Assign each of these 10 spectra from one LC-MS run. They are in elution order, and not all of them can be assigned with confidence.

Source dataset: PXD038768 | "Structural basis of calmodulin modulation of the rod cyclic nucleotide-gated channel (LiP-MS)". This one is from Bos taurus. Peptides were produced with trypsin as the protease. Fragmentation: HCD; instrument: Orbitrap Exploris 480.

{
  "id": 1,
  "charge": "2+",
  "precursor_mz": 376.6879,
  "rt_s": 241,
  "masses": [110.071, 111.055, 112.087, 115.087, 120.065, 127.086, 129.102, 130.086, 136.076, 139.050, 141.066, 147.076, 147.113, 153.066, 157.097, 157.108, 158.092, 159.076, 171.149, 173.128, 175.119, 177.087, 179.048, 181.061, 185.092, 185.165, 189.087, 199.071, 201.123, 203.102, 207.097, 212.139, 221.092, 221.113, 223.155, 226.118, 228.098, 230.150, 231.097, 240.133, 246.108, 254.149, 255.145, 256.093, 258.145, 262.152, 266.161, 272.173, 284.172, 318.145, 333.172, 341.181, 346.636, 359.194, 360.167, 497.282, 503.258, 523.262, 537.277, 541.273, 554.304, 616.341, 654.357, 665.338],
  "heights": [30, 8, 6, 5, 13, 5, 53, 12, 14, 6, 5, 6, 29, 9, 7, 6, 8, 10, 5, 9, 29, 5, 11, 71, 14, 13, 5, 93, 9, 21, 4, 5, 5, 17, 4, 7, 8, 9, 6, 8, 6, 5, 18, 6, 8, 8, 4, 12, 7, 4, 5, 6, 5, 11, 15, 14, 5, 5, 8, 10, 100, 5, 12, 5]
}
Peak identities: none
Top hit: unassigned
Observed mass: 751.361 Da

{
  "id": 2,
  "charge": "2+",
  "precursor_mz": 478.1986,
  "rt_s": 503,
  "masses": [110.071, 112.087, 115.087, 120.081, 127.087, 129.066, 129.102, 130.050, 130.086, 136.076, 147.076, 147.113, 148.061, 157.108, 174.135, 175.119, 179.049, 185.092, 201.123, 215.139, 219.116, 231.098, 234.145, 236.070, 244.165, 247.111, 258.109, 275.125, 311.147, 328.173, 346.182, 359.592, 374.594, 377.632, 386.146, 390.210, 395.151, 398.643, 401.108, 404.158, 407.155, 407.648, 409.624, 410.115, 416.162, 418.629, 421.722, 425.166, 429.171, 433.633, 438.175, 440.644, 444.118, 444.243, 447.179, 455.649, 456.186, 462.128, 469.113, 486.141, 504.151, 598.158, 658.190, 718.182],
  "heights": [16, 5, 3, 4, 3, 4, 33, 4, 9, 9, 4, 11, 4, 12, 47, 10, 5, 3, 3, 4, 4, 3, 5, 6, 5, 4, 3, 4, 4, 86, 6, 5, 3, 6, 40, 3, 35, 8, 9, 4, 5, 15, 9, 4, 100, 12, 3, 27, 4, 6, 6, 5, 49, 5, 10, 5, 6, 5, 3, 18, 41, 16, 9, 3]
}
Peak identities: none
Top hit: no reliable match
Observed mass: 954.383 Da

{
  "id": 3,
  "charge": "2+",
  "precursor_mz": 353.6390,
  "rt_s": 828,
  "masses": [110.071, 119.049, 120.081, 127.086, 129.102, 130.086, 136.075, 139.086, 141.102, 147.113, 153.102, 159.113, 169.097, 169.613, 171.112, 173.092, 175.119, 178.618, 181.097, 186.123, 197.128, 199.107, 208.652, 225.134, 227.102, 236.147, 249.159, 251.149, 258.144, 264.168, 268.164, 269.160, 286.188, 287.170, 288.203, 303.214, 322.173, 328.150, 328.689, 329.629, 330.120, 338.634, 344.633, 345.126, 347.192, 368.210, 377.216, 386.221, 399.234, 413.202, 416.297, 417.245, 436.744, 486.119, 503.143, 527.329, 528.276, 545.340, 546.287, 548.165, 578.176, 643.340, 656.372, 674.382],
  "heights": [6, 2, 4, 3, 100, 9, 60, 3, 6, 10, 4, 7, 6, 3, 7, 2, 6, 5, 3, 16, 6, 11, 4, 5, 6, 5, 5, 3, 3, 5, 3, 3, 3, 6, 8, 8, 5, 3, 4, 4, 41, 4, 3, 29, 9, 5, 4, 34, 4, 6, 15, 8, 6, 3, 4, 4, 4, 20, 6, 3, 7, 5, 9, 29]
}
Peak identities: none
Top hit: unassigned
Observed mass: 705.263 Da

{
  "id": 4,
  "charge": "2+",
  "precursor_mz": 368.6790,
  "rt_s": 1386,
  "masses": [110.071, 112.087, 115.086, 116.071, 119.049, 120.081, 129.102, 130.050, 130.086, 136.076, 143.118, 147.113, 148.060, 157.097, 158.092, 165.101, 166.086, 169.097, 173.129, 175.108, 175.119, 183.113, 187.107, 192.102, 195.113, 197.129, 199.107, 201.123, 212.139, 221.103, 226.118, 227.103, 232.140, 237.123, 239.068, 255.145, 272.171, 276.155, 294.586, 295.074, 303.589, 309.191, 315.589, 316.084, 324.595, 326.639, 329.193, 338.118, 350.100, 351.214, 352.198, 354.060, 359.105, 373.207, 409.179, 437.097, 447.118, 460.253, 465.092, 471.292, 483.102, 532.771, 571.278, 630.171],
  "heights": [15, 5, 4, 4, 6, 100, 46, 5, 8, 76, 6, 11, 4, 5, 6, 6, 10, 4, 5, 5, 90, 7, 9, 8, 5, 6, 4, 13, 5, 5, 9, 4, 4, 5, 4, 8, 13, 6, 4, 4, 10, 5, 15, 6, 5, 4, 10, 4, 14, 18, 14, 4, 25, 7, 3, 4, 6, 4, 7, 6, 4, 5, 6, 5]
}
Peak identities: none
Top hit: unassigned
Observed mass: 735.343 Da

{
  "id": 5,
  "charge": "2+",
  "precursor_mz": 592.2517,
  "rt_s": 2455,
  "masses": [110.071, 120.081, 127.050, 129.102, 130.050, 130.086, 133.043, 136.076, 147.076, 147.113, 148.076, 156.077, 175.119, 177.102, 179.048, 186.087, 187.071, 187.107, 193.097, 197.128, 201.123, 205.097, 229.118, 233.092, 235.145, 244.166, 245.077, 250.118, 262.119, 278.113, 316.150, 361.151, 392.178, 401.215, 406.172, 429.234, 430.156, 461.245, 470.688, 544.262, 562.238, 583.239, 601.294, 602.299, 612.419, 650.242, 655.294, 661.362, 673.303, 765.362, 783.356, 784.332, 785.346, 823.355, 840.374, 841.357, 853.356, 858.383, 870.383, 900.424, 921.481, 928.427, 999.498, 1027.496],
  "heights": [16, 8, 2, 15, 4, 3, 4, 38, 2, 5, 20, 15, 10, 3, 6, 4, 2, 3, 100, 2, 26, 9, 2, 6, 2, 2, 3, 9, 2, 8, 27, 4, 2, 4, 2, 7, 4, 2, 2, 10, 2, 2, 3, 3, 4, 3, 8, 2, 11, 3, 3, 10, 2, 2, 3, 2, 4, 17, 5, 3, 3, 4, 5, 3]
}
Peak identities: none
Top hit: unknown
Observed mass: 1182.489 Da

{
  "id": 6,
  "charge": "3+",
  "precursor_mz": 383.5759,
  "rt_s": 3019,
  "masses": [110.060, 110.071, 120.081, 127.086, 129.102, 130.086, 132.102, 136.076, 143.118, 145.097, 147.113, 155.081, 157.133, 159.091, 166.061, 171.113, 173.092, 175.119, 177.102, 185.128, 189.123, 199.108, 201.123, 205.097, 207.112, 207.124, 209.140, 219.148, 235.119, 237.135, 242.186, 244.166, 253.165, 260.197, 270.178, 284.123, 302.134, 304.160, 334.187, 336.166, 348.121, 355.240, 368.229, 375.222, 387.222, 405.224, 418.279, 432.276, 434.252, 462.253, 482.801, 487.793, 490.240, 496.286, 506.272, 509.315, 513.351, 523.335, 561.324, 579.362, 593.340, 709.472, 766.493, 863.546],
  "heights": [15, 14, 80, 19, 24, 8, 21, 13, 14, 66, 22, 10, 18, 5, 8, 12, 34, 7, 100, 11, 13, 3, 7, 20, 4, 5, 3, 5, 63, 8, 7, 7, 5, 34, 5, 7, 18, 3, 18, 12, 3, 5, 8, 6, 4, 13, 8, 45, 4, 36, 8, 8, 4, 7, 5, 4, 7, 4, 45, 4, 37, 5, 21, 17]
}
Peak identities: none
Top hit: not identified
Observed mass: 1147.706 Da

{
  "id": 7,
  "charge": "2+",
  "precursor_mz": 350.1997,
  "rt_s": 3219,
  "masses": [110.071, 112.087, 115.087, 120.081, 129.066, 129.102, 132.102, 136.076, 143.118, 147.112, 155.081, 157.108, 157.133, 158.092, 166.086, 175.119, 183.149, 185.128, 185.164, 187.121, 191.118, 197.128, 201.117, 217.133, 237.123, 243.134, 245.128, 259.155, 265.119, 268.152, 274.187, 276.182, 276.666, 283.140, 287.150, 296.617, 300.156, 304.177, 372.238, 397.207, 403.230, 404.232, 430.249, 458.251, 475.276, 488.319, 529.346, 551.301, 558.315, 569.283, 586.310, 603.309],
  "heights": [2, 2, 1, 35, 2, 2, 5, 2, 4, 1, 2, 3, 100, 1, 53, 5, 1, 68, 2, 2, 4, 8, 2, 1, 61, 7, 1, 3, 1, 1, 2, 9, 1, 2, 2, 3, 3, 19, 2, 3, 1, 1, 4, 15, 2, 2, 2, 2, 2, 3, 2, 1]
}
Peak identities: none
Top hit: no peptide assigned
Observed mass: 698.385 Da

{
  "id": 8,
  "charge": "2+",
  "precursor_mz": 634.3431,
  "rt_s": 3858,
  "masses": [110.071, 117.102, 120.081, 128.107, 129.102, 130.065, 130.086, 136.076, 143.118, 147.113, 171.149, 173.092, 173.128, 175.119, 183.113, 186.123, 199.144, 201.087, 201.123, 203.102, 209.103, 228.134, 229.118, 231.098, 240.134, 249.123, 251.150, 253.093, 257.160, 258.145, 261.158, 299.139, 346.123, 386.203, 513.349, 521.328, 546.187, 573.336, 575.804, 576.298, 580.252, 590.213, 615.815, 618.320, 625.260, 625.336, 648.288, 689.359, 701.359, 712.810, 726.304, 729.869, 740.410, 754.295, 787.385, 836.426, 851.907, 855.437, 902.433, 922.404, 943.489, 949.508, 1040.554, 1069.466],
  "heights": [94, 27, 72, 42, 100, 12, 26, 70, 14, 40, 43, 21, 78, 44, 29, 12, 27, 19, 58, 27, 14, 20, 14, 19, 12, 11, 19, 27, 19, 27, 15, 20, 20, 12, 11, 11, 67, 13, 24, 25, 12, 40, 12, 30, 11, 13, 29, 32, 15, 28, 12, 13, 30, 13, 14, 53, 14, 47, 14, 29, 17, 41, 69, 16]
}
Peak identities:
y1 +R: 175.119
y6: 740.410
y7 +D: 855.437
y9 +GK: 1040.554
b2 +VQ: 228.134
y10-H2O²⁺: 575.804
y10-NH3²⁺: 576.298
a3: 257.160
prec-H2O²⁺: 625.336
F immonium: 120.081
Top hit: VQGKDSAFFLR (0.70)
Observed mass: 1266.672 Da
Further peaks fit a co-eluting peptide: VTEDLDSGHLFAGGTQQK [z=3] - y1 147.113, b2 201.123, y6 618.320, y7 689.359, y8 836.426, y9 949.508

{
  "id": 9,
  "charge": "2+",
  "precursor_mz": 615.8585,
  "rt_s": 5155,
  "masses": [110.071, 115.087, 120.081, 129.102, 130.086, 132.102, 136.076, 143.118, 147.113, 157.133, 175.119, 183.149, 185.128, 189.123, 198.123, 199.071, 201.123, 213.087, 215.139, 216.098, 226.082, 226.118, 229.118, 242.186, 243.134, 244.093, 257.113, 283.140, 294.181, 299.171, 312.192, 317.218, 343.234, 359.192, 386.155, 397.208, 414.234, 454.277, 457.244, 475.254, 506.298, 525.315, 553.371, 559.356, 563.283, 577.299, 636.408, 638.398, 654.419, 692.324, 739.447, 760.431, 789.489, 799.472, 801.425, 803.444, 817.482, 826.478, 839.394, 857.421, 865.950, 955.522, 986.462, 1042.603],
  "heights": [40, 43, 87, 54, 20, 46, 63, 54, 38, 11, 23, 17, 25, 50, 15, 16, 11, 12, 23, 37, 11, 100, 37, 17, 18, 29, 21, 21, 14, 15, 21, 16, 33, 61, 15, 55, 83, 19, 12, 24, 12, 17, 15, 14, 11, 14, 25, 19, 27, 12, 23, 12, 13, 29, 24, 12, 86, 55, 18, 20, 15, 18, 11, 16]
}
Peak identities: none
Top hit: unidentified
Observed mass: 1229.702 Da

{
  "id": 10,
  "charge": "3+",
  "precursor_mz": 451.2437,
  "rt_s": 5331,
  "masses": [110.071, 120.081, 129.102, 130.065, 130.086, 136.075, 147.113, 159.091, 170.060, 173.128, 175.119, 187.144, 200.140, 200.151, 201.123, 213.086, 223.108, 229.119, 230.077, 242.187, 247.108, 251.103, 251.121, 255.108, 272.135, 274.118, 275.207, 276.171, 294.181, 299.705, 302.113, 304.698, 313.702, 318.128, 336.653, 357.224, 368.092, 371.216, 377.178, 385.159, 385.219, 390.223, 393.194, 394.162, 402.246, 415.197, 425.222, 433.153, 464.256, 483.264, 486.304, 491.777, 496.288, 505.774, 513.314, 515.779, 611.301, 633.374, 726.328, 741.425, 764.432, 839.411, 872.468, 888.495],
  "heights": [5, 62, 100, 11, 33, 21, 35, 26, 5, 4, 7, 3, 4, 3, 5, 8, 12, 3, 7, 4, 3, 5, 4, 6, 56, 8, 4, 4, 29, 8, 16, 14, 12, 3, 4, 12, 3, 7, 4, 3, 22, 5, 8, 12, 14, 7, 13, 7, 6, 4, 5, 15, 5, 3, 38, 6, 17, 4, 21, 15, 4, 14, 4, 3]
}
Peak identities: none
Top hit: not identified
Observed mass: 1350.709 Da